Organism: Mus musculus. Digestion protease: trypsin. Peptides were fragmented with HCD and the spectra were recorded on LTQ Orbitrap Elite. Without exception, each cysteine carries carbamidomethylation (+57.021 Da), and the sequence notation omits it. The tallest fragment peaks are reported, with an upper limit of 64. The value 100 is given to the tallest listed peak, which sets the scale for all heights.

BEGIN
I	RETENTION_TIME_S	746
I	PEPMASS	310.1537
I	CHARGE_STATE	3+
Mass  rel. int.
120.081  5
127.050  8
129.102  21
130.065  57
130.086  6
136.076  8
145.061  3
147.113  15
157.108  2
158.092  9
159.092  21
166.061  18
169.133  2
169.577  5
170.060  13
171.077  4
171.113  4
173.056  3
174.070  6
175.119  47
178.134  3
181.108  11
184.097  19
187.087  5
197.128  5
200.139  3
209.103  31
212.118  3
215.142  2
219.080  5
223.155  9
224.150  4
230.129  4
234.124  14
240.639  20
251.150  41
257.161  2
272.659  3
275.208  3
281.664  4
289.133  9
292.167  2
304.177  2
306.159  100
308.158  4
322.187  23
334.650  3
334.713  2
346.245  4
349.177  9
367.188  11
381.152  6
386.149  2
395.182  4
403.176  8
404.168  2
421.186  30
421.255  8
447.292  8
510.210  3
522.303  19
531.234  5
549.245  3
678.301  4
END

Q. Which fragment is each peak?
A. 175.119 y1, 306.159 y2, 421.186 y3, 678.301 y5, 251.150 b2, 322.187 b3, 157.108 y1-H2O, 158.092 y1-NH3, 289.133 y2-NH3, 403.176 y3-H2O, 304.177 b3-H2O, 223.155 a2, 181.108 int. HA-CO, 209.103 int. HA, 395.182 int. HAW, 510.210 int. HAWD, 159.092 imm(W)

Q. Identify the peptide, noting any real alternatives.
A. IHAWDMR (high, 99%)

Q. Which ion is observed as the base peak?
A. The annotation at m/z 306.159 is y2, which stands for the last 2 residues (MR), charge 1+.